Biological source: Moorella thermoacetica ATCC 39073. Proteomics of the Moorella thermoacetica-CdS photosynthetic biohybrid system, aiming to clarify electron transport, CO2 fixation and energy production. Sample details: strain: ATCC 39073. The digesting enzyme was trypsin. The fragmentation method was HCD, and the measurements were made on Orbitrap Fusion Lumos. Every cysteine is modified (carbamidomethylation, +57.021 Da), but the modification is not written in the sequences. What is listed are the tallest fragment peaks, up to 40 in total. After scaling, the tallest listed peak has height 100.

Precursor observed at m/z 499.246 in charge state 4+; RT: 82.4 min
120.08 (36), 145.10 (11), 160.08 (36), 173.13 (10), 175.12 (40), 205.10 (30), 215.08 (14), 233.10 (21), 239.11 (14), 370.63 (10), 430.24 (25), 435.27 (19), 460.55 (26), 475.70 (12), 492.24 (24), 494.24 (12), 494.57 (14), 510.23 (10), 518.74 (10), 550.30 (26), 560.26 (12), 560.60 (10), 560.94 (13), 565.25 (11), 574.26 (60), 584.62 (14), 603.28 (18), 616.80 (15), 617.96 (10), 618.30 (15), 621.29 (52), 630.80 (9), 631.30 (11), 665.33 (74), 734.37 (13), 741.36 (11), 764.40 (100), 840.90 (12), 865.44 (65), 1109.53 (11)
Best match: AATAAGAPEGAIQLIETTDR, carrying a potassium ion in place of a proton (+37.956 Da) at an undetermined site
Probability correct: 0.40
Alternatives: other 0.60
Peak assignments: 175.12 -> y1, 492.24 -> y4, 603.28 -> y5-H2O, 621.29 -> y5, 665.33 -> precursor^3+, 734.37 -> y6